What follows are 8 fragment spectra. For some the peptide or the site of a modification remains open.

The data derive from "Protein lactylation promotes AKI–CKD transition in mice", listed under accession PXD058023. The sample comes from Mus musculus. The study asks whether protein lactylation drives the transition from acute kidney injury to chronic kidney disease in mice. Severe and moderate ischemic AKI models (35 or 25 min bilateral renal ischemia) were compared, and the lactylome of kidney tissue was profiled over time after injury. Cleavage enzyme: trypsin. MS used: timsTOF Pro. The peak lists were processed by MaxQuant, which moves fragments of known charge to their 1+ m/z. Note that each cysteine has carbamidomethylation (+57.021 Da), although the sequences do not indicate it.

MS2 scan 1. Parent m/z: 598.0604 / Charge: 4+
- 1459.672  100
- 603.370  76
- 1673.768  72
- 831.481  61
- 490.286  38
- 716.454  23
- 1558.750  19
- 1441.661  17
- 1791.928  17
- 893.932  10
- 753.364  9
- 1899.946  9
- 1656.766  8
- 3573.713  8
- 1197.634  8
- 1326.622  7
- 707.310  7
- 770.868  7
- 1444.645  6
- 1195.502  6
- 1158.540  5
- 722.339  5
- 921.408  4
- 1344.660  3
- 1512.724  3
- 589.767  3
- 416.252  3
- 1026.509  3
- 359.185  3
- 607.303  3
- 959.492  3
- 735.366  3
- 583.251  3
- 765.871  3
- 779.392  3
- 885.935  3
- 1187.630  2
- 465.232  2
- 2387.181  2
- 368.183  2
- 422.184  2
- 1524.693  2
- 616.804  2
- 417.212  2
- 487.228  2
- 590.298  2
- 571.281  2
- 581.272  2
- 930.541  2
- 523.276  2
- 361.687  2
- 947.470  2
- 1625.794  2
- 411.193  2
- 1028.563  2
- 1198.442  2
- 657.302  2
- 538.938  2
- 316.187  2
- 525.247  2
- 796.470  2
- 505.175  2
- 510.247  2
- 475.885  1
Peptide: ETAHWKPPPWNDVDILK[+86.0368]EK
Chance of being right: 40%
Peak identities: 368.183 -> b6-H2O++ | 465.232 -> b8-H2O++ | 487.228 -> b12+++ | 490.286 -> y3+ | 523.276 -> internal AHWK | 603.370 -> y4+ | 707.310 -> internal PPPWND | 716.454 -> y5+ | 735.366 -> b6-H2O+ | 753.364 -> b6+ | 770.868 -> b13-H2O++ | 831.481 -> y6+ | 893.932 -> b15++ | 930.541 -> y7+ | 947.470 -> b8+ | 1026.509 -> b9-H2O+ | 1028.563 -> y8-NH3+ | 1326.622 -> b11-H2O+ | 1344.660 -> b11+ | 1441.661 -> b12-H2O+ | 1459.672 -> b12+ | 1558.750 -> b13+ | 1673.768 -> b14+ | 1899.946 -> b16+

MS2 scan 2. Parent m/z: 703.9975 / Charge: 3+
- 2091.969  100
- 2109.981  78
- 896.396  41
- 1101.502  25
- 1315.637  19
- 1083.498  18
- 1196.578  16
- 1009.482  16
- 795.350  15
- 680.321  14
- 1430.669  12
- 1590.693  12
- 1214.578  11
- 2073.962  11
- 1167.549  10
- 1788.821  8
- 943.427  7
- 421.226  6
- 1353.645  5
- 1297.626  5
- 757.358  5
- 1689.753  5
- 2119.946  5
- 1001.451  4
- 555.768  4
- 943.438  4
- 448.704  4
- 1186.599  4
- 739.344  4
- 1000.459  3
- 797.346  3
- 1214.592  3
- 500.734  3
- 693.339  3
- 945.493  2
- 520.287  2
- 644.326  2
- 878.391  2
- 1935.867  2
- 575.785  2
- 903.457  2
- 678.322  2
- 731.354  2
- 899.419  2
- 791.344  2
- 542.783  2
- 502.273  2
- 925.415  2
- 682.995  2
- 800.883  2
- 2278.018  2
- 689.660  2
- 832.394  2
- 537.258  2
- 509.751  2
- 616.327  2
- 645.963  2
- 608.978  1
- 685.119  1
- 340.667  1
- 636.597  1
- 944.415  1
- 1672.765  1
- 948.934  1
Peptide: EHFEK[+86.0368]WGTLTDCVVM[+15.9949]R
Chance of being right: 90%
Elemental formula: C92H140N24O29S2 | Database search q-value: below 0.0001
Peak identities: 340.667 -> y5++ | 421.226 -> y3+ | 448.704 -> y7++ | 500.734 -> b7++ | 520.287 -> y4+ | 555.768 -> y9++ | 616.327 -> y5-CH4SO+ | 680.321 -> y5+ | 731.354 -> y6-CH4SO+ | 739.344 -> b5-H2O+ | 757.358 -> b5+ | 795.350 -> y6+ | 832.394 -> y7-CH4SO+ | 878.391 -> y7-H2O+ | 896.396 -> y7+ | 925.415 -> b6-H2O+ | 943.427 -> b6+ | 1000.459 -> b7+ | 1009.482 -> y8+ | 1083.498 -> b8-H2O+ | 1101.502 -> b8+ | 1167.549 -> y10+ | 1186.599 -> a9+ | 1196.578 -> b9-H2O+ | 1214.578 -> b9+ | 1297.626 -> b10-H2O+ | 1315.637 -> b10+ | 1353.645 -> y11+ | 1430.669 -> b11+ | 1590.693 -> b12+ | 1689.753 -> b13+ | 1788.821 -> b14+ | 1935.867 -> b15+ | 2109.981 -> p+

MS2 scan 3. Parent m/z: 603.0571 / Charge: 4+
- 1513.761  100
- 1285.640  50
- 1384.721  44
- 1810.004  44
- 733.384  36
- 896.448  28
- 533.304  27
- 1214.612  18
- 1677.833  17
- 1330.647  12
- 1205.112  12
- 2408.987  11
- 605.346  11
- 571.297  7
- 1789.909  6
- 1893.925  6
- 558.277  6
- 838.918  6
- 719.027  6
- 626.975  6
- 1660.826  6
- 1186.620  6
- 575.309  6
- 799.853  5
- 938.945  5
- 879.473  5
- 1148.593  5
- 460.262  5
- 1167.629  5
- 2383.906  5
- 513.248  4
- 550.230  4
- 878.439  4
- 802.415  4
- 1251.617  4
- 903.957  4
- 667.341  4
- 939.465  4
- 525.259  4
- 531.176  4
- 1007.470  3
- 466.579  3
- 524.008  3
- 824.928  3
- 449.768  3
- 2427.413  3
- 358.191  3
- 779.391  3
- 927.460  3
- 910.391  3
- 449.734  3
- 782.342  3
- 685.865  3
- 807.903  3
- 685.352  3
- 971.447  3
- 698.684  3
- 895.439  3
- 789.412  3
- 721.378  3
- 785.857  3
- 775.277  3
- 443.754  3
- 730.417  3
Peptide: VHPNSVHICAVAVEYEAK[+86.0368]SGR
Chance of being right: 40%
Peak identities: 358.191 -> y6-H2O++ | 513.248 -> y8++ | 533.304 -> y4+ | 558.277 -> b10++ | 733.384 -> y6+ | 838.918 -> b15++ | 878.439 -> y7-H2O+ | 896.448 -> y7+ | 938.945 -> b17++ | 1007.470 -> y8-H2O+ | 1186.620 -> a11+ | 1214.612 -> b11+ | 1285.640 -> b12+ | 1384.721 -> b13+ | 1513.761 -> b14+

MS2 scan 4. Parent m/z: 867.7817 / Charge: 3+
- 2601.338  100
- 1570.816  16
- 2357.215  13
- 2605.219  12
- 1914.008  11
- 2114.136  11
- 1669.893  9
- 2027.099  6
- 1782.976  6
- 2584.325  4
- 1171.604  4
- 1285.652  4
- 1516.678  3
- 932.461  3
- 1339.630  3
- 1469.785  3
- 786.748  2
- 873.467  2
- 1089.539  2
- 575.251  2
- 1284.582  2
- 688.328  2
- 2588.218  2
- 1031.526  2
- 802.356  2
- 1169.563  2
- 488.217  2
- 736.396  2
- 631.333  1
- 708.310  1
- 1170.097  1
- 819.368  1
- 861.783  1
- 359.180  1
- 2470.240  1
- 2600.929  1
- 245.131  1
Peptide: LMNESLMLVTALNPHIGYDK[+72.0211]AAK
Chance of being right: 80%
Peak identities: 245.131 -> b2+ | 359.180 -> b3+ | 488.217 -> b4+ | 575.251 -> b5+ | 688.328 -> b6+ | 802.356 -> b7-NH3+ | 819.368 -> b7+ | 861.783 -> p-H2O+++ | 932.461 -> b8+ | 1031.526 -> b9+ | 1170.097 -> y21-H2O++ | 1171.604 -> y10+ | 1285.652 -> y11+ | 1469.785 -> y13+ | 1570.816 -> y14+ | 1669.893 -> y15+ | 1782.976 -> y16+ | 1914.008 -> y17+ | 2027.099 -> y18+ | 2114.136 -> y19+ | 2357.215 -> y21+ | 2470.240 -> y22-H2O+ | 2601.338 -> p+

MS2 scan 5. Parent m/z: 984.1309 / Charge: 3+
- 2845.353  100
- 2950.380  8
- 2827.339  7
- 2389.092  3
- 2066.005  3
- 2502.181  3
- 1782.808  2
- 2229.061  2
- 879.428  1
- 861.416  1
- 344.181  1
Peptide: EK[+86.0368]LCYVALDFEQEM[+15.9949]VTAAASSSLER isolated at M+1
Chance of being right: 25%
Alternatives: EK[+86.0368]LCYVALDFEQ[+0.9840]EM[+15.9949]VTAAASSSLER, 15%
The 1 Da shift has two readings: isotope or deamidation.
Peak identities under the best match: 344.181 -> b2+ | 861.416 -> b6-H2O+ | 879.428 -> b6+

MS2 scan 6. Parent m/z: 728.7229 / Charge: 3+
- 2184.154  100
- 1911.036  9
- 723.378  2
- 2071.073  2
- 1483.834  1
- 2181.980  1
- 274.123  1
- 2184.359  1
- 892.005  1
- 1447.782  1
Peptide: LCENIAGHLK[+86.0368]DAQLFIQK
Chance of being right: 30%
Peak identities: 274.123 -> b2+ | 1483.834 -> y12+ | 1911.036 -> y16+ | 2071.073 -> y17+ | 2184.154 -> p+

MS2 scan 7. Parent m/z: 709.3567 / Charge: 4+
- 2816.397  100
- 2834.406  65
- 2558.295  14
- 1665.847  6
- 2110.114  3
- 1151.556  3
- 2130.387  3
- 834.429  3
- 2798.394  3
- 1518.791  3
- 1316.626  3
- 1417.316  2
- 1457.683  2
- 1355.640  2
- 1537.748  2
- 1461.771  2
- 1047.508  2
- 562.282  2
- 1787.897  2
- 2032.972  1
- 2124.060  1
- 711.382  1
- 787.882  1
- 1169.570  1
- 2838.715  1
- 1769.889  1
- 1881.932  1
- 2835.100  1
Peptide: EFGGGHIKDEVFGTVK[+86.0368]EDVSLHGYK
Chance of being right: 35%
Peak identities: 834.429 -> y22+++ | 1047.508 -> y9+ | 1151.556 -> b11-H2O+ | 1169.570 -> b11+ | 1316.626 -> b12+ | 1355.640 -> b13-H2O+ | 1457.683 -> b14-NH3+ | 1461.771 -> y12+ | 1518.791 -> y13+ | 1665.847 -> y14+ | 1769.889 -> b16-H2O+ | 1787.897 -> b16+ | 2558.295 -> y23+ | 2834.406 -> p+

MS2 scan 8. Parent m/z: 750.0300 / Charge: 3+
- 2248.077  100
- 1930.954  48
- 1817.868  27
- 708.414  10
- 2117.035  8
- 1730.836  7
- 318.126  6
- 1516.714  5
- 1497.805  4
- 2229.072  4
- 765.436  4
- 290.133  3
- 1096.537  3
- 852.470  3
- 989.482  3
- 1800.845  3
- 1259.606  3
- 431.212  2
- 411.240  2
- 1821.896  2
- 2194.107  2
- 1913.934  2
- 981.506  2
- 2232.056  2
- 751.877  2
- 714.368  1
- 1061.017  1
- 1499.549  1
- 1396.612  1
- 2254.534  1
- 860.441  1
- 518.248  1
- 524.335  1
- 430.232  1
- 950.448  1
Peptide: MWISK[+86.0368]QEYDESGPSIVHR
Chance of being right: 90%
Elemental formula: C99H150N26O32S | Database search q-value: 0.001
Peak identities: 290.133 -> a2+ | 318.126 -> b2+ | 411.240 -> y3+ | 430.232 -> internal SK[+86.0368]Q | 431.212 -> b3+ | 518.248 -> b4+ | 524.335 -> y4+ | 708.414 -> y6+ | 714.368 -> b5-H2O+ | 765.436 -> y7+ | 852.470 -> y8+ | 860.441 -> b6+ | 981.506 -> y9+ | 989.482 -> b7+ | 1096.537 -> y10+ | 1259.606 -> y11+ | 1396.612 -> b10+ | 1516.714 -> y13+ | 1730.836 -> y14+ | 1800.845 -> y15-NH3+ | 1817.868 -> y15+ | 1913.934 -> y16-NH3+ | 1930.954 -> y16+ | 2117.035 -> y17+ | 2248.077 -> p+